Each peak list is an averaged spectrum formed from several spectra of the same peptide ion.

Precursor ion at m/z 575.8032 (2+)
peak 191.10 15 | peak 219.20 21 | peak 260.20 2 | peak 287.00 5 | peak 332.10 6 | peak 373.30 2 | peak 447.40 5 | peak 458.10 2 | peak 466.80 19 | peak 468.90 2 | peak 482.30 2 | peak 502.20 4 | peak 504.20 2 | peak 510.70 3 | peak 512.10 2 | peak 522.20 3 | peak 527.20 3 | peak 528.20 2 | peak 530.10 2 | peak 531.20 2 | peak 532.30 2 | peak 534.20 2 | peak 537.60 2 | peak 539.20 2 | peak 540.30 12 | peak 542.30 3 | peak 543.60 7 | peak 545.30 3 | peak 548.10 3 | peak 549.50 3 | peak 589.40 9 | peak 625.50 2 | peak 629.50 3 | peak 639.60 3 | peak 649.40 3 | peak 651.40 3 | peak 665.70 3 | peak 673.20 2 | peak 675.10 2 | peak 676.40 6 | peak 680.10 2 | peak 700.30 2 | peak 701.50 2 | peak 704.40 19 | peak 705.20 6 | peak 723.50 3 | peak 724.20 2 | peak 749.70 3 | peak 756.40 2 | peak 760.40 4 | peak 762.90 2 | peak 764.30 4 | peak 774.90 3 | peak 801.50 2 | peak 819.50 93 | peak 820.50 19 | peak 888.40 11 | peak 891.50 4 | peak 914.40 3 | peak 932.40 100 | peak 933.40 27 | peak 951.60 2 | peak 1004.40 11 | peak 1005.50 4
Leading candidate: AFIDDSELLK, 99%
Mods: none
Calculated mass: 1149.5918 Da
Bond coverage: 9 of 9
Protein match: Deoxyhypusine hydroxylase (lia1, Q9P6K9)
Residues: 55-64
Order taken from the database: none
Fragment matches:
932.40 → y8
819.50 → y7
933.40 → y8 M+1
219.20 → b2
466.80 → y8²⁺
820.50 → y7 M+1
704.40 → y6
191.10 → a2
540.30 → y9²⁺
1004.40 → b9
589.40 → y5
332.10 → b3
447.40 → b4
891.50 → b8
1005.50 → b9 M+1
760.40 → b7-H2O
649.40 → b6
373.30 → y3
260.20 → y2

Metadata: Biological source: Schizosaccharomyces pombe. Dissociation method: CID. Fragment tolerance: 0.5 m/z.